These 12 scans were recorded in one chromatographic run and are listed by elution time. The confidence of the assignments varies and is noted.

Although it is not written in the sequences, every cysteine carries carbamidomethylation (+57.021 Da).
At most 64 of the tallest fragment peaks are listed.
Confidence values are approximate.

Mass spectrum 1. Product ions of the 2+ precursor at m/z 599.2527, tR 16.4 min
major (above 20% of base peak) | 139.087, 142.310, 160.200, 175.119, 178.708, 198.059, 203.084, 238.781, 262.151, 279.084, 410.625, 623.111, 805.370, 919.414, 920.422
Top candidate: M[Oxidation]MNSENNVSR
Probability correct: 60%
Also possible: MM[Oxidation]NSENNVSR, 30%
Assignments, taking the likeliest candidate: {"y(1)": 175.119, "y(2)": 262.151, "b(2)": 279.084}

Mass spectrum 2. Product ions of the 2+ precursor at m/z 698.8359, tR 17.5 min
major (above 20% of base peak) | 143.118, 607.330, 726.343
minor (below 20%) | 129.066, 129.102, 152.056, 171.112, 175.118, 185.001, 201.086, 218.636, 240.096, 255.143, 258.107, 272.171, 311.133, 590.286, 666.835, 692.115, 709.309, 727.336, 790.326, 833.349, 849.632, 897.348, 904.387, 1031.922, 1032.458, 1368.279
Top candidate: RM[Oxidation]IEEDPTHPR
Probability correct: 90%
Also possible: none
Error: +0.5 ppm | Explained intensity: 51%
Assignments: {"y(1)": 175.118, "y(2)-17": 255.143, "y(2)": 272.171, "y(5)": 607.330, "precursor-64^2": 666.835, "b(6)-64": 726.343, "b(6)": 790.326}

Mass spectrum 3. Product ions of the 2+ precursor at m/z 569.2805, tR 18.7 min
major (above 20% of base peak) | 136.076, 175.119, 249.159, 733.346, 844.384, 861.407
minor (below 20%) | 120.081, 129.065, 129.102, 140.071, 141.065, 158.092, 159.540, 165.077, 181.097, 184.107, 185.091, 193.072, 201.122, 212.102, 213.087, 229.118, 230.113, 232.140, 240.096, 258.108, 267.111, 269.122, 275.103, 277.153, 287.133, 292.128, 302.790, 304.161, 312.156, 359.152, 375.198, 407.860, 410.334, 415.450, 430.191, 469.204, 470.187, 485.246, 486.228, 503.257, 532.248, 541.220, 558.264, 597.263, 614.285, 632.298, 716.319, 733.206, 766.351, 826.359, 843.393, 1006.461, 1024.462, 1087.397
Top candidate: IYQTEQAER
Probability correct: 99%
Also possible: none
Error: +0.2 ppm | Explained intensity: 78%
Assignments: {"immonium Y": 136.076, "y(1)-17": 158.092, "y(1)": 175.119, "int(QT-18)": 212.102, "int(QT)": 230.113, "int(EQ-18)": 240.096, "a(2)": 249.159, "int(EQ)": 258.108, "b(2)": 277.153, "y(2)-17": 287.133, "int(YQ)": 292.128, "y(2)": 304.161, "y(3)": 375.198, "int(TEQA)": 430.191, "y(4)-18": 485.246, "y(4)-17": 486.228, "y(4)": 503.257, "y(5)-18": 614.285, "y(5)": 632.298, "y(6)-17": 716.319, "y(6)": 733.346, "y(7)-18": 843.393, "y(7)-17": 844.384, "y(7)": 861.407, "y(8)-18": 1006.461, "y(8)": 1024.462}

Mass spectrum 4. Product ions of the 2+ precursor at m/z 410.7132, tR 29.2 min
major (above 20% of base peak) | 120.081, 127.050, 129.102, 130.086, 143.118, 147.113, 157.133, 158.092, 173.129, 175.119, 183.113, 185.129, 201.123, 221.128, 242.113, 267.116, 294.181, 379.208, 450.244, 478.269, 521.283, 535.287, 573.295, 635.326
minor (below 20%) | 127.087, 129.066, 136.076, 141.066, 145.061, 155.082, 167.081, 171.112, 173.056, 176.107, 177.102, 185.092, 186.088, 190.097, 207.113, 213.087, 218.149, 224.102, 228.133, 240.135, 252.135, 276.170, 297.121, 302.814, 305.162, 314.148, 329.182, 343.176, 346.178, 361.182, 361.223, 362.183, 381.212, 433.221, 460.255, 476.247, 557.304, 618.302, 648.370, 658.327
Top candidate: GDLGPSFK
Probability correct: 99%
Also possible: none
Error: -1.0 ppm | Explained intensity: 33%
Assignments: {"immonium F": 120.081, "y(1)-18": 129.102, "y(1)-17": 130.086, "a(2)": 145.061, "y(1)": 147.113, "b(2)": 173.056, "int(GPS-18)": 224.102, "int(GPS)": 242.113, "y(2)-18": 276.170, "y(2)": 294.181, "y(3)": 381.212, "y(4)-18": 460.255, "y(4)": 478.269, "y(5)": 535.287, "y(6)": 648.370}
Probable second peptide in the scan: ALNAAGFR, charge 2, m/z 410.23; its peaks: y(1) 175.119, b(2) 185.129, y(3) 379.208, y(4) 450.244, y(5) 521.283, y(6) 635.326

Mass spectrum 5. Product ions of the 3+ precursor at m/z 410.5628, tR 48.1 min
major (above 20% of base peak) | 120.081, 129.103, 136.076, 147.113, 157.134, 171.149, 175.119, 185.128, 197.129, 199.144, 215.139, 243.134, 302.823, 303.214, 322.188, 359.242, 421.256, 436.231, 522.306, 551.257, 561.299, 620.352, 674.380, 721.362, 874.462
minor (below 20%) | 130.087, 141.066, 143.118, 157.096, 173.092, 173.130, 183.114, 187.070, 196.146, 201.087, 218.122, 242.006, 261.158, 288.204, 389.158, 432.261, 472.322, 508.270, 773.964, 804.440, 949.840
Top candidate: LELAELEEKR
Probability correct: 99%
Also possible: none
Error: +0.2 ppm | Explained intensity: 28%
Assignments: {"y(1)": 175.119, "a(2)": 215.139, "b(2)": 243.134, "y(2)": 303.214, "y(3)": 432.261, "y(4)": 561.299, "y(5)": 674.380, "y(7)": 874.462}

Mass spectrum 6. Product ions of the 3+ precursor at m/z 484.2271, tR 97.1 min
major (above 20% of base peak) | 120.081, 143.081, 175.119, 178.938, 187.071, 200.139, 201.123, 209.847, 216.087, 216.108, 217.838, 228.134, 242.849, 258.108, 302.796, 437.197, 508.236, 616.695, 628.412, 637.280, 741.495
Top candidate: AADLTGADVEAMMR
Probability correct: 90%
Also possible: none
Error: +0.2 ppm | Explained intensity: 32%
Assignments: {"b(2)": 143.081, "y(1)": 175.119, "b(3)": 258.108, "y(3)": 437.197, "y(4)": 508.236, "y(5)": 637.280}

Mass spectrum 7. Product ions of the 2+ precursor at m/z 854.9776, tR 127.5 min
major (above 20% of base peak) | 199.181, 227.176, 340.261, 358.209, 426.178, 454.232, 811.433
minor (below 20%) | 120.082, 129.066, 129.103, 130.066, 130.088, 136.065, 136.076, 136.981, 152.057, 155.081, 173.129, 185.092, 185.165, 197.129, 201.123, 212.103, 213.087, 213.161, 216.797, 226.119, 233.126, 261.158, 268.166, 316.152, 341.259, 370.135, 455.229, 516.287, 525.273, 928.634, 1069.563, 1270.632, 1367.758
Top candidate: LLLVTDATAPAGLDPNK
Probability correct: 90%
Also possible: none
Error: -0.0 ppm | Explained intensity: 71%
Assignments: {"int(AG)": 129.066, "y(1)-18": 129.103, "y(1)-17": 130.088, "int(VT-28)": 173.129, "int(DP-28)": 185.092, "int(LV-28)": 185.165, "a(2)": 199.181, "int(VT)": 201.123, "int(PN)": 212.103, "int(DP)": 213.087, "int(LV)": 213.161, "int(PAG)": 226.119, "b(2)": 227.176, "y(2)": 261.158, "int(VTD)": 316.152, "b(3)": 340.261, "y(3)": 358.209, "int(PAGLD)": 454.232, "y(4)-18": 455.229, "y(8)": 811.433, "y(13)": 1270.632}

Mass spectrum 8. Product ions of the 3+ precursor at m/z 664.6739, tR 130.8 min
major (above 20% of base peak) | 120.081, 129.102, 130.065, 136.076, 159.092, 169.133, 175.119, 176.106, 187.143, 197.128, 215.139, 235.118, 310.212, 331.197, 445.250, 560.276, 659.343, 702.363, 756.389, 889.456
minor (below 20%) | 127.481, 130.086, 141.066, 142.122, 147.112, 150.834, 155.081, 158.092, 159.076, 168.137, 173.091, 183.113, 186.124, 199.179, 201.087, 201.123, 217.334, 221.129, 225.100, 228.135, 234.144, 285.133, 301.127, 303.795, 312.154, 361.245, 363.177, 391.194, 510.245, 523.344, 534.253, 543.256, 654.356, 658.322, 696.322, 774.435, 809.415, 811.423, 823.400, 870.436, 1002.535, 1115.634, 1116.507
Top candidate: EAIPHQFWLNPVDAAQR
Probability correct: 99%
Also possible: none
Error: -0.7 ppm | Explained intensity: 41%
Assignments: {"immonium F": 120.081, "y(1)-17": 158.092, "immonium W": 159.092, "a(2)": 173.091, "y(1)": 175.119, "b(2)": 201.087, "int(PVD)": 312.154, "int(PHQ)": 363.177, "y(4)": 445.250, "int(PHQF)": 510.245, "y(5)-17": 543.256, "y(5)": 560.276, "b(6)-18": 658.322, "y(6)": 659.343, "int(PHQFW)": 696.322, "y(7)": 756.389, "b(7)": 823.400, "y(8)": 870.436}

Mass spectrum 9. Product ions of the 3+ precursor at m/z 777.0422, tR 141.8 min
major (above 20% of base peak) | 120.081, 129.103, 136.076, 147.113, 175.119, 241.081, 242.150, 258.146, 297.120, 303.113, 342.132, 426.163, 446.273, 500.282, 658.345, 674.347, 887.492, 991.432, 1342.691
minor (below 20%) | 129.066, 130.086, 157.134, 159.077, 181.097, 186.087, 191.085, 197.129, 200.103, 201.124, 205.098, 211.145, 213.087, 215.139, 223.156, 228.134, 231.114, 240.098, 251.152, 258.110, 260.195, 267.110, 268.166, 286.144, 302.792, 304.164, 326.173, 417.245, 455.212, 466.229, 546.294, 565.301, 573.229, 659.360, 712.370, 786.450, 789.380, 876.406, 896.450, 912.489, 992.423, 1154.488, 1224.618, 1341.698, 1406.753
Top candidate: [Gln->pyro-Glu]-QGQEFCAALPDEITKPDISAR
Probability correct: 90%
Also possible: none
Error: -0.4 ppm | Explained intensity: 40%
Assignments: {"immonium F": 120.081, "y(1)": 175.119, "b(3)": 297.120, "int(CAA)": 303.113, "int(LPD)": 326.173, "int(PDE)": 342.132, "b(4)": 426.163, "y(4)": 446.273, "int(LPDE)": 455.212, "b(5)": 573.229, "y(6)": 658.345, "y(7)": 786.450, "b(16)-17^2": 876.406, "y(8)": 887.492, "y(12)": 1341.698, "y(12) isotope": 1342.691}
Probable second peptide in the scan: QLAQQLSMEFYDSDQEIER, charge 3, m/z 777.36; its peaks: b(2) 242.150, y(2) 304.164, y(3) 417.245, y(5) 674.347, y(6) 789.380, y(8) 991.432

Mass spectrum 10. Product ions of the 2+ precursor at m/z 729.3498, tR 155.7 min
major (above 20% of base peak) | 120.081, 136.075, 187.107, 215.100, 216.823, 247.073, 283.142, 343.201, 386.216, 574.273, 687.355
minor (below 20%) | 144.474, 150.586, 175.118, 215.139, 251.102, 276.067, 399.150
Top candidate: MDYFTLLGMPNR
Probability correct: 90%
Also possible: none
Error: +0.5 ppm | Explained intensity: 57%
Assignments: {"immonium F": 120.081, "immonium Y": 136.075, "y(1)": 175.118, "int(TL)": 215.139, "b(2)": 247.073, "y(3)": 386.216, "y(5)": 574.273, "y(6)": 687.355}

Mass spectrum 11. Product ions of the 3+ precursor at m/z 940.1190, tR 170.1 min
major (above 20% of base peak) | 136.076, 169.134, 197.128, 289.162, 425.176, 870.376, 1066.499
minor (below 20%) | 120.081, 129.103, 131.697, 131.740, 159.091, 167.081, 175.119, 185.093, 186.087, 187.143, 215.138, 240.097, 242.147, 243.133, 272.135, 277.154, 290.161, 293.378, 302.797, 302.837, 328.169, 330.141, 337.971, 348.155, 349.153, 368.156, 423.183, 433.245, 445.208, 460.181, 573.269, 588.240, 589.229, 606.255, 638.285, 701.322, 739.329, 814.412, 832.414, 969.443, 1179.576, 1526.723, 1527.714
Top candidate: EQQGYLLTLDMPSYLPVMTYADNR
Probability correct: 90%
Also possible: none
Error: -0.1 ppm | Explained intensity: 82%
Assignments: {"immonium Y": 136.076, "int(PS-18)": 167.081, "int(PV-28)": 169.134, "y(1)": 175.119, "int(PS)": 185.093, "int(QG)": 186.087, "int(LT-28)": 187.143, "int(PV)": 197.128, "int(LT)": 215.138, "b(2)-18": 240.097, "y(2)-17": 272.135, "int(YL)": 277.154, "y(2)": 289.162, "int(PVM)": 328.169, "int(PSY-18)": 330.141, "int(PSY)": 348.155, "int(QGY)": 349.153, "b(3)-18": 368.156, "b(4)-18": 425.176, "b(5)-18": 588.240, "b(5)-17": 589.229, "b(5)": 606.255, "y(5)": 638.285, "b(6)-18": 701.322, "y(6)": 739.329, "b(7)-18": 814.412, "b(7)": 832.414, "y(7)": 870.376, "y(8)": 969.443, "y(9)": 1066.499, "y(10)": 1179.576, "y(13)": 1526.723, "y(13) isotope": 1527.714}

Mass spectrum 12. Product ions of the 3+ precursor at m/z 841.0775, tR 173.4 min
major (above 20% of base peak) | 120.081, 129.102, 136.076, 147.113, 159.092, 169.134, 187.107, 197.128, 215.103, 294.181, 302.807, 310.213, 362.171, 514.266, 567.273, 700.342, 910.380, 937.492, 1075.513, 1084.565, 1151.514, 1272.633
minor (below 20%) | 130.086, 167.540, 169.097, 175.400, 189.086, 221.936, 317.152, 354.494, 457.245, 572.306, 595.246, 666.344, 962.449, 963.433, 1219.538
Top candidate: DTPSGHWEIAGVPVLFDWGYFK
Probability correct: 90%
Also possible: none
Error: -0.3 ppm | Explained intensity: 45%
Assignments: {"immonium F": 120.081, "y(1)-18": 129.102, "y(1)-17": 130.086, "immonium Y": 136.076, "y(1)": 147.113, "immonium W": 159.092, "a(2)": 189.086, "y(2)": 294.181, "int(PVL)": 310.213, "y(3)": 457.245, "y(4)": 514.266, "int(PVLFD)": 572.306, "b(6)": 595.246, "y(5)": 700.342, "b(8)": 910.380, "y(7)": 962.449, "y(8)": 1075.513, "b(11)": 1151.514}
Probable second peptide in the scan: DVFVHFSAIVSEGFK, charge 2, m/z 841.43; its peaks: b(2) 215.103, b(3) 362.171, y(5) 567.273, y(6) 666.344, y(10) 1084.565

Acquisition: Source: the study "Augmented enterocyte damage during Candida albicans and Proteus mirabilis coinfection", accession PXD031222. The study's record names Candida albicans and Proteus mirabilis HI4320. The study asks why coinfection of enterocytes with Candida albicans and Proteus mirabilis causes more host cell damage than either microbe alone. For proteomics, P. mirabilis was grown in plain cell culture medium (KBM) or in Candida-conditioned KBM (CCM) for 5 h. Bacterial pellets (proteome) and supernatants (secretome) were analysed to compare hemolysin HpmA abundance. Peptides were generated by digestion with trypsin. Measurements were performed with Q Exactive HF as the instrument.